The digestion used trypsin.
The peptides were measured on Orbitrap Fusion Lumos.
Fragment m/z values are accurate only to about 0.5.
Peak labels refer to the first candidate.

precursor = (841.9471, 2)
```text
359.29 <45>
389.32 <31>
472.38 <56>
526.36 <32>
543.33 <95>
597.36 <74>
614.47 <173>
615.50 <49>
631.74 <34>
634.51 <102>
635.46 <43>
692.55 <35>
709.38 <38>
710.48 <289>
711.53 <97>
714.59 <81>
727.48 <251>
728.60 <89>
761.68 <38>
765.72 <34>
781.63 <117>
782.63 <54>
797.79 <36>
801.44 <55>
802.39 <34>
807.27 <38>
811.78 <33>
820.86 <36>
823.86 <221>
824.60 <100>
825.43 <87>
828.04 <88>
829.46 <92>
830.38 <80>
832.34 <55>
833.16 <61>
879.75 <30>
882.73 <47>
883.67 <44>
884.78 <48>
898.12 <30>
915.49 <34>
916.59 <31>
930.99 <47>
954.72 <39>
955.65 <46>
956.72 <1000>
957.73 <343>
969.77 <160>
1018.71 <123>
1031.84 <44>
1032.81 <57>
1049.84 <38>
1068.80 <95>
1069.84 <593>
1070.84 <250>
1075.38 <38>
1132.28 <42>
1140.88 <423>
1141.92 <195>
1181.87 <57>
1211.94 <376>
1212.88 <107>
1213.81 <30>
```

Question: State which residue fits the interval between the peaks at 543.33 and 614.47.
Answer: The spacing comes out at 71.14. That corresponds to alanine (A), residue mass 71.04.

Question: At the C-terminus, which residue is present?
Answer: That is lysine (K).

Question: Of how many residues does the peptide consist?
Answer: The peptide is 15 residues long.

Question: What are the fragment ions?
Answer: 956.72 = y8, 1069.84 = y9, 1140.88 = y10, 1211.94 = y11, 957.73 = y8 iso1, 710.48 = b7-NH3, 727.48 = b7, 1070.84 = y9 iso1, 1141.92 = y10 iso1, 614.47 = b6, 1212.88 = y11 iso1, 824.60 = b8, 711.53 = b7-NH3 iso1, 543.33 = b5, 728.60 = b7 iso1, 597.36 = b6-NH3, 833.16 = precursor-H2O²⁺, 1181.87 = b11, 472.38 = b4, 615.50 = b6 iso1, 359.29 = b3, 709.38 = b7-H2O, 526.36 = b5-NH3, 389.32 = y3

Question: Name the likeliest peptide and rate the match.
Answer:
  DENLAALPVEELIEK (confidence 0.99)

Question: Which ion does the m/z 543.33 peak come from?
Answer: At m/z 543.33 the ion is b5, which denotes the first 5 residues (DENLA), charge 1+.

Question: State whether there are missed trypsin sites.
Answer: The peptide contains none.

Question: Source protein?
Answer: Plasma membrane ATPase (SELMODRAFT_419690, D8S9Q9), residues 551 to 565; number of other genes with the same peptide: 1.